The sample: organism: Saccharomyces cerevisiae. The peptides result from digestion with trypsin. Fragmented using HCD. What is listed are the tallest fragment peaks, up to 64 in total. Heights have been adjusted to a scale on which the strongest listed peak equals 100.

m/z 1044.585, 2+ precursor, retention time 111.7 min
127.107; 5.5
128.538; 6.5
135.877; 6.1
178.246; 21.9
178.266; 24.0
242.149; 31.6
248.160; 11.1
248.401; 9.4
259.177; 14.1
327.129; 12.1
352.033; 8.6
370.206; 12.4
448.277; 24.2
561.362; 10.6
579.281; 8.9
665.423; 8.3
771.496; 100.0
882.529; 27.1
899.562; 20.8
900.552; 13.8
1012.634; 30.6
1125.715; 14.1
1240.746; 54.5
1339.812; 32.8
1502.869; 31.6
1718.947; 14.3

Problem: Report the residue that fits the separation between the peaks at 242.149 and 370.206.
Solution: It works out to 128.057, which fits glutamine (Q) (residue mass 128.059).

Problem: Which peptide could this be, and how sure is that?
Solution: AGLQSEYVDLLQPLLSLTK
Reliability: 99%

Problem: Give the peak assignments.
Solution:
y2 248.160
y4 448.277
y5 561.362
y7 771.496
y8 899.562
y9 1012.634
y10 1125.715
y11 1240.746
y12 1339.812
y13 1502.869
y15 1718.947
b3 242.149
b4 370.206
y8-NH3 882.529

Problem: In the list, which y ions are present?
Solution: y2, y4, y5, y7, y8, y9, y10, y11, y12, y13 and y15.

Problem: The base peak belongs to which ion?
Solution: Identity of m/z 771.496: y7 - the last 7 residues (PLLSLTK), charge 1+.

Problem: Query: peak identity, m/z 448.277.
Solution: m/z 448.277 is identified as y4, representing the last 4 residues (SLTK), charge 1+.